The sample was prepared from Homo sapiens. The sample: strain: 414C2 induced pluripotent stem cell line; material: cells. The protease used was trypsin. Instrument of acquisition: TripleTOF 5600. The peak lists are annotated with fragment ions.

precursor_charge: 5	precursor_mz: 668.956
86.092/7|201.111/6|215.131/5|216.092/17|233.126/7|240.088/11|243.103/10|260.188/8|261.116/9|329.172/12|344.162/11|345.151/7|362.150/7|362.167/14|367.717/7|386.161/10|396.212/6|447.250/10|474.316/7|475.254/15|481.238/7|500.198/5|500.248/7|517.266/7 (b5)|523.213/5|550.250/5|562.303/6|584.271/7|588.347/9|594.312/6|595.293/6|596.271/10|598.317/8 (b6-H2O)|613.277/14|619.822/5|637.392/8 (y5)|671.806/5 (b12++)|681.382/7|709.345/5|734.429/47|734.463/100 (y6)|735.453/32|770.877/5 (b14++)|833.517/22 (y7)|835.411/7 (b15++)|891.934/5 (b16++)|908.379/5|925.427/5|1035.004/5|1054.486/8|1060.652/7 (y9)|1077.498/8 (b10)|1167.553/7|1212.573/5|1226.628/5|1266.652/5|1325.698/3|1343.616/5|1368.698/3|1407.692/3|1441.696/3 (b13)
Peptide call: TNLSTVSDC(cam)VHQVVELLQEQNIVPYTIIK
Certainty: 90%
Modifications: carbamidomethylation on C9
Chemical formula: C147H242N38O48S
Cleavages seen: 11 of 28
From protein: Bifunctional 3'-phosphoadenosine 5'-phosphosulfate synthase 2 (PAPSS2, O95340)
Organism: Homo sapiens
Stretches of unproven order: T1-T5, V6-V10, H11-Q12, L17-Q20, N21-I22, Y25-K29